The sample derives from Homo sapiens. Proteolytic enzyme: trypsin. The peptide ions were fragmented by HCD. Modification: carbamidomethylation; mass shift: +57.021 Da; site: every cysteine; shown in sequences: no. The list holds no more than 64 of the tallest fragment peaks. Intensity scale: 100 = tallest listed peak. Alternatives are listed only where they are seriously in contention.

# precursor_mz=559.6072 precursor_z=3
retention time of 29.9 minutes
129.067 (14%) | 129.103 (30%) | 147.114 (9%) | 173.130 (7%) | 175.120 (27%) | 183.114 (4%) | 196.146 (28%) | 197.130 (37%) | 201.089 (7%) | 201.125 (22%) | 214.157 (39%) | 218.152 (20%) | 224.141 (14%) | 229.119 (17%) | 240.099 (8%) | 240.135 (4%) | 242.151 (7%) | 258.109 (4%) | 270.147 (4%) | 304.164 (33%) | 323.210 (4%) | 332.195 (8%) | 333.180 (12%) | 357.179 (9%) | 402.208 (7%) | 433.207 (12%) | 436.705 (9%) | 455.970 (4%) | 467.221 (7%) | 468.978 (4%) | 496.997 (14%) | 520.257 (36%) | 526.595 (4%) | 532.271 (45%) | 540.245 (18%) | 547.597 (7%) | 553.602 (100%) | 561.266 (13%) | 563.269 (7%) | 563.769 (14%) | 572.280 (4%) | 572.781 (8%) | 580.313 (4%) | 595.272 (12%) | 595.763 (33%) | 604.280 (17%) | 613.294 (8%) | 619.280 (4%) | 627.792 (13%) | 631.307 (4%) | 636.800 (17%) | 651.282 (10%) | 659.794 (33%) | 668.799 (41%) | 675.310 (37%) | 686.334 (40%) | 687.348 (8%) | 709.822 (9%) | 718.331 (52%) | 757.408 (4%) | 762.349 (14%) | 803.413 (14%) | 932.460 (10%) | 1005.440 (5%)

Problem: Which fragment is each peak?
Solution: 175.12: y1; 201.13: internal-VE-CO; 214.16: a2; 224.14: b2-H2O; 229.12: internal-VE; 240.10: internal-EQ-H2O; 242.15: b2; 258.11: internal-EQ; 304.16: y2; 323.21: b3-H2O; 357.18: internal-VEQ; 402.21: y6²⁺; 433.21: y3; 540.25: y8²⁺; 553.60: p-H2O³⁺; 561.27: y4; 572.28: y9-CH4SO²⁺; 580.31: b5-H2O; 595.27: y9-H2O²⁺; 595.76: y9-NH3²⁺; 604.28: y9²⁺; 636.80: y10-CH4SO²⁺; 659.79: y10-H2O²⁺; 668.80: y10²⁺; 675.31: y5; 686.33: y11-CH4SO²⁺; 709.82: y11-NH3²⁺; 718.33: y11²⁺; 803.41: y6; 932.46: y7

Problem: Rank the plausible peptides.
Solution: QIVEQM[Oxidation]EKNQEER, 99%

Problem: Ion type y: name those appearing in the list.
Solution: y1, y2, y3, y4, y5, y6, y7, y8, y9, y10 and y11.